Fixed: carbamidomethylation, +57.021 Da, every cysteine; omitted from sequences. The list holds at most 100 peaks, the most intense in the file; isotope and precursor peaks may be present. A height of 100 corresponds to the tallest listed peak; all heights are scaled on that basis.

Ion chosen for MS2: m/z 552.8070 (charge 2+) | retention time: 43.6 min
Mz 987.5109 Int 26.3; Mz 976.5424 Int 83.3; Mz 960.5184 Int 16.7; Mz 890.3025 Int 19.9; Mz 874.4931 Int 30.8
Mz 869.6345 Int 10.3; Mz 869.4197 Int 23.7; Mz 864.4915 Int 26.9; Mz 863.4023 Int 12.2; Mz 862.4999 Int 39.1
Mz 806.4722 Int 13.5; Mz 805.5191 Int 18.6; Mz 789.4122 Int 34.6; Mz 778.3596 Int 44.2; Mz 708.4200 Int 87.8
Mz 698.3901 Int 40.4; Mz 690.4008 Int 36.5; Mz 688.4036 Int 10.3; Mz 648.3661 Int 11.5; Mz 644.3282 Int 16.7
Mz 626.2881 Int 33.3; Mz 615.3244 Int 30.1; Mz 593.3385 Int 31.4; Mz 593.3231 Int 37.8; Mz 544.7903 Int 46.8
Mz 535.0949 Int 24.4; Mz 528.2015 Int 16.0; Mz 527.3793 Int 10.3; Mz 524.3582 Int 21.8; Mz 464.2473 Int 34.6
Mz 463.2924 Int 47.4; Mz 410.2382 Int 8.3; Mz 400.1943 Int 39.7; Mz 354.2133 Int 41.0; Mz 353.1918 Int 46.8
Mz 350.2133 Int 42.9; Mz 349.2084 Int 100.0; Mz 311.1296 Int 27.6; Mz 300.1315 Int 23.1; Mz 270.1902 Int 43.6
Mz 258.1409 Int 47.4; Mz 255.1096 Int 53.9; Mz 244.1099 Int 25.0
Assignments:
mz,ion
349.2084,y3
593.3385,y5
862.4999,y8
976.5424,y9
300.1315,b4
688.4036,y6-H2O
626.2881,b7-NH3
350.2133,y3 M+1
Best candidate: GANGVIMITTK
Chance of being right: 99%
Chemical formula: C47H85N13O15S
Theoretical neutral mass: 1103.6009 Da
Error: -1.3 ppm
Share of listed intensity explained: 25%
Order taken from the database: G1-A2, V5-I6, M7-I8, T9-K11

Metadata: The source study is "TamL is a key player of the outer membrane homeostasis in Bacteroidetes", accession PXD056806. Organism(s): Flavobacterium johnsoniae. The sample: medium: CYE medium. The protease used was trypsin. Data acquired on timsTOF Pro.